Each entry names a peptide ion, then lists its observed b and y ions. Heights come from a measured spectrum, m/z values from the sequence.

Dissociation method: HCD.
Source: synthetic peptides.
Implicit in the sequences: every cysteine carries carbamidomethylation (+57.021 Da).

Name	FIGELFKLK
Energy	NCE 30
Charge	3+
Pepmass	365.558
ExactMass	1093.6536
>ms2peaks
147.113;0.34 <y1>
260.197;0.49 <y2>
261.160;0.16 <b2>
318.181;0.05 <b3>
324.726;0.24 <y5(2+)>
388.292;0.45 <y3>
389.247;0.22 <y6(2+)>
417.758;0.33 <y7(2+)>
447.224;0.15 <b4>
474.300;0.10 <y8(2+)>
535.360;1.00 <y4>
648.444;0.95 <y5>
777.487;0.14 <y6>
834.508;0.78 <y7>

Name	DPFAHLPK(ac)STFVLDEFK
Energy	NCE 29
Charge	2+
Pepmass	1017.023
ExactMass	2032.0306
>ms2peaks
147.113;0.04 <y1>
294.181;0.18 <y2>
360.155;0.05 <b3>
423.224;0.08 <y3>
431.193;0.10 <b4>
538.251;0.06 <y4>
568.251;0.38 <b5>
642.325;0.04 <b11(2+)>
651.335;0.11 <y5>
676.858;0.03 <y11(2+)>
681.336;0.59 <b6>
748.401;0.07 <b13(2+)>
750.403;0.04 <y6>
801.930;0.20 <y13(2+)>
837.448;0.11 <y14(2+)>
897.472;0.03 <y7>
910.983;0.03 <y15(2+)>
959.509;0.68 <y16(2+)>
998.519;0.04 <y8>
1085.551;0.09 <y9>
1283.642;0.03 <b11>
1352.710;1.00 <y11>
1382.710;0.07 <b12>
1465.794;0.17 <y12>
1602.853;0.07 <y13>

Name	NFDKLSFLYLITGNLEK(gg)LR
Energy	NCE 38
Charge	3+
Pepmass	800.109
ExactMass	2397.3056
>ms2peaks
175.119;0.15 <y1>
262.119;0.08 <b2>
288.203;0.06 <y2>
377.146;0.02 <b3>
483.258;0.04 <b8(2+)>
505.241;0.02 <b4>
530.341;0.13 <y3>
618.325;0.10 <b5>
659.383;0.24 <y4>
705.357;0.05 <b6>
717.409;0.05 <y11(2+)>
772.468;0.16 <y5>
852.425;0.15 <b7>
870.472;0.04 <b15(2+)>
886.510;0.18 <y6>
943.532;0.63 <y7>
965.509;0.35 <b8>
1044.580;1.00 <y8>
1128.572;0.19 <b9>
1157.664;0.39 <y9>
1241.656;0.06 <b10>
1270.748;0.08 <y10>
1433.811;0.03 <y11>

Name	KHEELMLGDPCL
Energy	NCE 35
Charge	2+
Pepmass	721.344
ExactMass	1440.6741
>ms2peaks
132.102;0.07 <y1>
266.161;0.14 <b2>
292.133;0.58 <y2>
384.689;0.02 <b6(2+)>
389.185;1.00 <y3>
395.204;0.10 <b3>
441.231;0.02 <b7(2+)>
504.212;0.03 <y4>
524.246;0.07 <b4>
527.255;0.08 <b9(2+)>
561.234;0.02 <y5>
637.330;0.16 <b5>
674.318;0.01 <y6>
768.371;0.25 <b6>
881.455;0.16 <b7>
938.476;0.06 <b8>
1053.503;0.40 <b9>

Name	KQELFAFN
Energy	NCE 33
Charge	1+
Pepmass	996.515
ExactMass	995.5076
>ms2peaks
133.061;0.14 <y1>
257.161;0.68 <b2>
280.129;0.46 <y2>
351.166;0.32 <y3>
386.203;0.85 <b3>
498.235;0.18 <y4>
499.287;0.82 <b4>
611.319;0.23 <y5>
646.356;1.00 <b5>
717.393;0.99 <b6>
740.361;0.04 <y6>
864.461;0.69 <b7>

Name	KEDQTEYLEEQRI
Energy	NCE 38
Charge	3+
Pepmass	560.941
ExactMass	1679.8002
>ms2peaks
132.102;0.03 <y1>
258.145;0.05 <b2>
288.203;0.11 <y2>
373.172;0.09 <b3>
394.219;0.01 <y6(2+)>
416.262;0.41 <y3>
501.230;0.07 <b4>
545.304;0.48 <y4>
602.278;0.09 <b5>
674.347;1.00 <y5>
731.321;0.31 <b6>
787.431;0.31 <y6>
894.384;0.16 <b7>
950.494;0.14 <y7>
1007.468;0.02 <b8>
1079.537;0.01 <y8>

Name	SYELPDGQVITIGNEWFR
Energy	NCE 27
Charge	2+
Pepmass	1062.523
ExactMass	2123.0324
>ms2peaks
175.119;0.06 <y1>
251.103;0.43 <b2>
322.187;0.07 <y2>
380.145;1.00 <b3>
493.229;0.19 <b4>
508.267;0.08 <y3>
590.282;0.03 <b5>
637.309;0.05 <y4>
751.352;0.05 <y5>
762.330;0.02 <b7>
808.374;0.71 <y6>
816.412;0.71 <y14(2+)>
872.954;0.25 <y15(2+)>
890.389;0.08 <b8>
921.458;0.20 <y7>
989.457;0.13 <b9>
1022.505;0.59 <y8>
1102.542;0.07 <b10>
1135.589;0.43 <y9>
1203.589;0.03 <b11>
1234.658;0.21 <y10>
1316.673;0.03 <b12>
1362.716;0.05 <y11>
1419.738;0.13 <y12>
1534.765;0.06 <y13>
1616.780;0.02 <b15>
1631.818;0.73 <y14>
1744.902;0.04 <y15>

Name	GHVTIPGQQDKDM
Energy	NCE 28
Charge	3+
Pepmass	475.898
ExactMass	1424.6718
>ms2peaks
150.058;0.18 <y1>
195.088;0.32 <b2>
265.085;0.11 <y2>
294.156;0.35 <b3>
303.174;0.12 <b6(2+)>
318.637;0.07 <y5(2+)>
331.685;0.06 <b7(2+)>
382.666;0.04 <y6(2+)>
393.180;0.18 <y3>
395.204;0.57 <b4>
395.714;0.04 <b8(2+)>
459.703;1.00 <y8(2+)>
508.207;0.35 <y4>
508.288;0.99 <b5>
636.266;0.44 <y5>
638.818;0.14 <b12(2+)>
662.362;0.14 <b7>
764.324;0.06 <y6>
790.421;0.06 <b8>
821.346;0.24 <y7>
918.399;0.10 <y8>

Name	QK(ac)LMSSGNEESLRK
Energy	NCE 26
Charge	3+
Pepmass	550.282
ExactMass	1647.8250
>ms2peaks
147.113;0.06 <y1>
252.169;0.01 <y4(2+)>
299.171;0.09 <b2>
303.214;0.02 <y2>
381.211;0.01 <y6(2+)>
416.298;0.02 <y3>
438.233;0.02 <y7(2+)>
466.743;0.07 <y8(2+)>
503.330;0.12 <y4>
510.259;0.19 <y9(2+)>
543.296;0.02 <b4>
553.775;0.67 <y10(2+)>
573.758;0.25 <b10(2+)>
619.296;0.86 <y11(2+)>
630.328;0.05 <b5>
632.373;0.13 <y5>
675.838;1.00 <y12(2+)>
717.360;0.02 <b6>
751.867;0.02 <b13(2+)>
760.891;0.10 <y13(2+)>
761.415;0.07 <y6>
932.480;0.02 <y8>
1019.512;0.03 <y9>
1106.544;0.06 <y10>

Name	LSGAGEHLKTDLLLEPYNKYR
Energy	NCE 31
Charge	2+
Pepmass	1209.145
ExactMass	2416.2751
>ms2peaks
175.119;0.17 <y1>
652.305;0.58 <b7>
765.389;0.50 <b8>
840.436;1.00 <y6>
893.484;0.25 <b9>
952.025;0.25 <y15(2+)>
969.479;0.33 <y7>
1082.563;0.25 <y8>
1109.559;0.50 <b11>
1152.603;0.08 <y20(2+)>
1195.647;0.25 <y9>
1222.643;0.08 <b12>
1308.731;0.42 <y10>
1335.727;0.17 <b13>
1423.758;0.17 <y11>
1448.811;0.17 <b14>
1524.806;0.42 <y12>
1577.853;0.17 <b15>
1652.901;0.25 <y13>
1765.985;0.08 <y14>